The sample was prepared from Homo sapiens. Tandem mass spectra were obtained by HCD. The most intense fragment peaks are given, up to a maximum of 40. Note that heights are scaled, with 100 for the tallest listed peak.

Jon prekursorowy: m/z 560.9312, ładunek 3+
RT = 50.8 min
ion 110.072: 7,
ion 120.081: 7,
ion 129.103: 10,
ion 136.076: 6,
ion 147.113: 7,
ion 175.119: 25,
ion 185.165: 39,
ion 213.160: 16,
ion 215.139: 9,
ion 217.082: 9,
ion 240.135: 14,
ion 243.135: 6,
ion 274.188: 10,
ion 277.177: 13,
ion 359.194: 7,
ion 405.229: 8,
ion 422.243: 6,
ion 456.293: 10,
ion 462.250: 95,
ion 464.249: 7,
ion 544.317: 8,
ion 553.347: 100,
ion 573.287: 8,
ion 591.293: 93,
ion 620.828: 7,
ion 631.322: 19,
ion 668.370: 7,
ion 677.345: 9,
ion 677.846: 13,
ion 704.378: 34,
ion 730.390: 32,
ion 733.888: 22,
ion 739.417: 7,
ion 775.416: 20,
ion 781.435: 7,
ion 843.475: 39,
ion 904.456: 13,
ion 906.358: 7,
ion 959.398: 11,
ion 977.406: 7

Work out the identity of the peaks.
175.119 y(1) | 274.188 y(2) | 405.229 y(3) | 462.250 y(4) | 591.293 y(5) | 704.378 y(6) | 775.416 y(7) | 904.456 y(8) | 359.194 b(4) | 977.406 b(10) | 573.287 y(5)-H2O | 240.135 b(3)-H2O | 959.398 b(10)-H2O | 215.139 LT internal | 217.082 TD internal | 243.135 LE internal

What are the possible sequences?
{"GSLTDSSEEALEGMVR": "confident"}

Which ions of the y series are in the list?
y1, y2, y3, y4, y5, y6, y7 and y8.

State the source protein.
Connector enhancer of kinase suppressor of ras 1 (CNKSR1, Q969H4), residues 567 to 582.

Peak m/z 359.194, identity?
The peak at m/z 359.194 comes from b(4), that is, the first 4 residues (GSLT), charge 1+.

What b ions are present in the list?
b4 and b10.